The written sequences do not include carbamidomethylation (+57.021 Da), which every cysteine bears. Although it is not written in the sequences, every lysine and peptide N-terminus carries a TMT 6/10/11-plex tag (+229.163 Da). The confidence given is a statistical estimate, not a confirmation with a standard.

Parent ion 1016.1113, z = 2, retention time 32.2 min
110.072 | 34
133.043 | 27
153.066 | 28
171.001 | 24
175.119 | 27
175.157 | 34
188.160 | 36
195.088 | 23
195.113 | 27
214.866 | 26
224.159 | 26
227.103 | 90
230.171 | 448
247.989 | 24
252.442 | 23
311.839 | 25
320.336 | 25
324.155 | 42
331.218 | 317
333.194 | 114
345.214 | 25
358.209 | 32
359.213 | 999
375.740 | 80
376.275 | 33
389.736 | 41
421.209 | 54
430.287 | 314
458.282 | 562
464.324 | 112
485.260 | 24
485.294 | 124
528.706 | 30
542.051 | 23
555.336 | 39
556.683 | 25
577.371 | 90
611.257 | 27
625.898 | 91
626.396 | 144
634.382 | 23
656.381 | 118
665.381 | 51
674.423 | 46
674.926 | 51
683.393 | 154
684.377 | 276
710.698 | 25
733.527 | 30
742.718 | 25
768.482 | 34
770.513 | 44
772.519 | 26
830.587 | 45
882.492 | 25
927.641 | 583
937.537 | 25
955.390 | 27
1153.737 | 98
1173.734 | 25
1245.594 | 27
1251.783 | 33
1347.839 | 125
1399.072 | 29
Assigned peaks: y1+ = 376.275 | y2+ = 733.527 | y3+ = 830.587 | y4+ = 927.641 | y6+ = 1153.737 | y6++ = 577.371 | y7++ = 625.898 | y8+ = 1347.839 | y8++ = 674.423 | b1+ = 359.213 | b2+ = 458.282 | b3+ = 555.336 | b4+ = 684.377 | a1+ = 331.218 | a2+ = 430.287 | a4+ = 656.381 | int PP = 195.113 | int PE = 227.103 | int PEP = 324.155 | int PEPP = 421.209 | tag ion = 230.171 | y8++ isotope = 674.926
Best hit: EVPEPPPEPPKK (near certain)
Modifications: only the fixed ones
Molecular formula: C86[13C]12H158N17[15N]3O25
Bonds covered: 10 of 11
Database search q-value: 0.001
Source protein: Ryanodine receptor 1 (Ryr1, E9PZQ0)
Protein's organism: Mus musculus
Measured neutral mass: 2030.208 Da
Residues whose order the peaks leave open: P7-E8

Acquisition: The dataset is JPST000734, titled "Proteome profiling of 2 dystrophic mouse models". The specimen is from Mus musculus. Sample details: strain: C57BL/6 background; material: tibialis anterior muscle; health: mixed: healthy and Duchenne muscular dystrophy models; time: 16 weeks of age; multiplexed genotypes: wild type, mdx, mdx52 (3 mice each); fraction: IEF fraction 70. The protein sample was treated with trypsin for digestion. Precursors were fragmented using HCD; instrument: Q Exactive.